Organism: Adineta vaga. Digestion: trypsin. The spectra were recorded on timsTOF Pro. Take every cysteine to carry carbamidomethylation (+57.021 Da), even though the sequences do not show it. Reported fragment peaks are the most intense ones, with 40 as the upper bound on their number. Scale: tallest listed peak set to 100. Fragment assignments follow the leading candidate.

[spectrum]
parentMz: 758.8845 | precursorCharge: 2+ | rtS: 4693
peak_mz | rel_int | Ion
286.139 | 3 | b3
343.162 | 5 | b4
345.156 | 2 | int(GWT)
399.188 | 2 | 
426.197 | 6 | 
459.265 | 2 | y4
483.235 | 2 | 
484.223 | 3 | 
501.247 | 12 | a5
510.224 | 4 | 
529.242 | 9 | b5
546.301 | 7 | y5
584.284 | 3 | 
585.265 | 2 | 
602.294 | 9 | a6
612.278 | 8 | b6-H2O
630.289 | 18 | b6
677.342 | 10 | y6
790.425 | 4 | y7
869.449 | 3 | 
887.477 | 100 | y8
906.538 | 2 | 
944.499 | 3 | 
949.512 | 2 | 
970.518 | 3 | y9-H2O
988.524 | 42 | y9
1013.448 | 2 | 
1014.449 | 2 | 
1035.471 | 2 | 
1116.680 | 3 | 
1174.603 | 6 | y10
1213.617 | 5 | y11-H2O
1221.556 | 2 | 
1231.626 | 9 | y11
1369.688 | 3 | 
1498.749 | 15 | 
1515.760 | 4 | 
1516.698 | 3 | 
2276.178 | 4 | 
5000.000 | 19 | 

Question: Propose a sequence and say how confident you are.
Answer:
1. DGLGWTPLMSAVNR: high

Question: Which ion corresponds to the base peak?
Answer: The peak at m/z 887.477 is y8: the last 8 residues (PLMSAVNR), charge 1+.